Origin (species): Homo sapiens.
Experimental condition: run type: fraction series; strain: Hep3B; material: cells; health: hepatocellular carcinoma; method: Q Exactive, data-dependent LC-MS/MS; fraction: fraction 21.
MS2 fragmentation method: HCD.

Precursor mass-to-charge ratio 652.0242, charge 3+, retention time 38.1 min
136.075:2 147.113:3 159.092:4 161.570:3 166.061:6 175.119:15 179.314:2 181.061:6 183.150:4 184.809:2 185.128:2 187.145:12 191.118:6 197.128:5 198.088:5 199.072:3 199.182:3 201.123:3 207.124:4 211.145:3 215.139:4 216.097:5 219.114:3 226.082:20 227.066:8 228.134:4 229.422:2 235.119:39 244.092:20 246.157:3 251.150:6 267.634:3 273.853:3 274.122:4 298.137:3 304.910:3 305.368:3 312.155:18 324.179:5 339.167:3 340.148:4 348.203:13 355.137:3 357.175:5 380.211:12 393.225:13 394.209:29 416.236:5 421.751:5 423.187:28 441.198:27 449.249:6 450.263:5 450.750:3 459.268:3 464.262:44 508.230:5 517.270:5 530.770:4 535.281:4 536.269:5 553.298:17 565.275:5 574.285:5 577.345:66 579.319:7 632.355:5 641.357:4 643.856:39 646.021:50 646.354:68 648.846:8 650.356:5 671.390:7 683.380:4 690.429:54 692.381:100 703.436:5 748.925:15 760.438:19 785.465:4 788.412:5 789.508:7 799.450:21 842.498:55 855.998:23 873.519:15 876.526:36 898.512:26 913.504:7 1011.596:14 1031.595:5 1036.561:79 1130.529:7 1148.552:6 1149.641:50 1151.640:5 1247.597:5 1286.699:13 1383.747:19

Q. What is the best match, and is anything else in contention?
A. QDITLPHLC[Carbamidomethyl]SVLLAFAR (prob. 0.99)

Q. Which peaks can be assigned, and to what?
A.
175.119: y1+
183.150: internal-LP-CO
185.128: internal-LA
187.145: internal-IT-CO
191.118: internal-AF-CO
197.128: internal-IT-H2O
207.124: internal-PH-CO
211.145: internal-LP
215.139: internal-IT
216.097: a2+
219.114: internal-AF
226.082: b2-H2O+
227.066: b2-NH3+
235.119: internal-PH
244.092: b2+
246.157: y2+
251.150: internal-HL
274.122: internal-LC[Carbamidomethyl]
339.167: b3-H2O+
340.148: b3-NH3+
348.203: internal-LPH
357.175: b3+
393.225: y3+
394.209: b7-H2O++
441.198: b4-NH3+
449.249: internal-TLPH
450.750: b8-H2O++
464.262: y4+
508.230: internal-PHLC[Carbamidomethyl]
530.770: b9-H2O++
553.298: b5-H2O+
574.285: b10-H2O++
577.345: y5+
643.856: y11++
646.021: precursor-H2O+++
646.354: precursor-NH3+++
650.356: b6-H2O+
683.380: y12-H2O++
690.429: y6+
692.381: y12++
748.925: y13++
789.508: y7+
799.450: y14++
855.998: y15++
876.526: y8+
913.504: y16++
1036.561: y9+
1148.552: b10-NH3+
1149.641: y10+
1247.597: b11-NH3+
1286.699: y11+
1383.747: y12+